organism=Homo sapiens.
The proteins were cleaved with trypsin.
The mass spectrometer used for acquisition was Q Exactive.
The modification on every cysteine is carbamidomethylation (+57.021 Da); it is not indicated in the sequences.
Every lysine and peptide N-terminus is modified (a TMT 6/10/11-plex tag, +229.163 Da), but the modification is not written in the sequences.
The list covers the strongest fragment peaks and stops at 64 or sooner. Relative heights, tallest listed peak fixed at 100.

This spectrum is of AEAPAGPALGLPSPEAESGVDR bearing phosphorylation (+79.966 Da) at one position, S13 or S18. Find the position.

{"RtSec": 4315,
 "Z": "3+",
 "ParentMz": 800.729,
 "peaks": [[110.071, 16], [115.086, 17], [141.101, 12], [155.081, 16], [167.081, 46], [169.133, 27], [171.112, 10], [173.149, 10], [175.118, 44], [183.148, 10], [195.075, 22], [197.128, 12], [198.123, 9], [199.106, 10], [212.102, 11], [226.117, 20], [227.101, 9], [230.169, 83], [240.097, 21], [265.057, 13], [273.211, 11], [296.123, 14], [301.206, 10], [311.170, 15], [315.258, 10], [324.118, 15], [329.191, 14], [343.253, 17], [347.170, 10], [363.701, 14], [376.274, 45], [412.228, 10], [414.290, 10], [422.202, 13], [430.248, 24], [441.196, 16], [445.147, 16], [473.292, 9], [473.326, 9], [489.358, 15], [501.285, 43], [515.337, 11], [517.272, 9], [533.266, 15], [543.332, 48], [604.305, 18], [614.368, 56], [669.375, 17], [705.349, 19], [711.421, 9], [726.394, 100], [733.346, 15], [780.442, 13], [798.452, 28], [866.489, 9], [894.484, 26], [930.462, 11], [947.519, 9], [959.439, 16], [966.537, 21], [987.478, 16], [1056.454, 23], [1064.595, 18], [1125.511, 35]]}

So it is S13: AEAPAGPALGLPS(+79.97)PEAESGVDR. The modification must be on S13, not on S18, to fit y5 at 533.266, y7 at 733.346 and y9 at 959.439.

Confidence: very strong
Annotation: 175.118 y1; 226.117 int. PAG; 230.169 cleaved tag; 273.211 a1; 301.206 b1; 430.248 b2; 473.292 a3; 501.285 b3; 533.266 y5; 669.375 b5; 726.394 b6; 733.346 y7; 866.489 a8; 894.484 b8; 959.439 y9; 1064.595 b10; 1125.511 y11-98